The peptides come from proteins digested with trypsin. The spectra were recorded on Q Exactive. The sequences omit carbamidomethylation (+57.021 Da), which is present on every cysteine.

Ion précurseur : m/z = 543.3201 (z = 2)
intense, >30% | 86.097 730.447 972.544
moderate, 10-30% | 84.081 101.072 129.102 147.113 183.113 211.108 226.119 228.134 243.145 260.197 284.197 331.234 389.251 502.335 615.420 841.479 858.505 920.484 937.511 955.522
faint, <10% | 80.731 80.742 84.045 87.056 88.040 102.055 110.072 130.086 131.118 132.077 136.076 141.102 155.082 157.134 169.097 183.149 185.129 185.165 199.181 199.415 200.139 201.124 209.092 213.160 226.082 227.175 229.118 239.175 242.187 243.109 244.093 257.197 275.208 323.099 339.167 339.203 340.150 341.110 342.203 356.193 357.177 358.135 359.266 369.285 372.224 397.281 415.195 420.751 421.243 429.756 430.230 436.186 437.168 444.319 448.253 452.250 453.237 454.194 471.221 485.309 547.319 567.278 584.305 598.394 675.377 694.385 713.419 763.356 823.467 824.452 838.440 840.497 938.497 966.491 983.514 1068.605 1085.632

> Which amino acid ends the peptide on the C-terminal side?
K = lysine.

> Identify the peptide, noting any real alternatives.
* LNQDLLNKK - near certain, 99%

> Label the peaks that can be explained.
  84.045 Q-NH3 immonium
  84.081 K-NH3 immonium
  86.097 L/I immonium
  87.056 N immonium
  88.040 D immonium
  101.072 Q immonium
  129.102 y1-H2O
  130.086 y1-NH3
  147.113 y1
  199.181 int LL-CO
  200.139 a2
  201.124 int DL-CO
  211.108 b2-NH3
  227.175 int LL
  228.134 b2
  229.118 int DL
  243.109 int NQ
  243.145 int NK
  244.093 int QD
  257.197 y2-H2O
  275.208 y2
  339.167 b3-NH3
  342.203 int DLL
  356.193 b3
  357.177 int QDL
  358.135 int NQD
  372.224 y3-NH3
  389.251 y3
  420.751 y7-H2O²⁺
  421.243 y7-NH3²⁺
  429.756 y7²⁺
  454.194 b4-NH3
  471.221 b4
  485.309 y4-NH3
  502.335 y4
  567.278 b5-NH3
  584.305 b5
  598.394 y5-NH3
  615.420 y5
  713.419 y6-NH3
  730.447 y6
  840.497 y7-H2O
  841.479 y7-NH3
  858.505 y7
  955.522 y8-NH3
  972.544 y8
  1085.632 precursor

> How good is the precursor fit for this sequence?
The calculated value is m/z 543.3193, and the resulting error is +1.5 ppm.

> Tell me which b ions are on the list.
b2, b3, b4 and b5.

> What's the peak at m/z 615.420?
The identity of the m/z 615.420 peak is y5: the last 5 residues (LLNKK), charge 1+.

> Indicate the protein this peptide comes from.
Mannitol dehydrogenase family protein (FUT82_00220, A0AAE6M5X3, Treponema phagedenis), residues 52 to 60 (other genes whose proteins hold it: 1).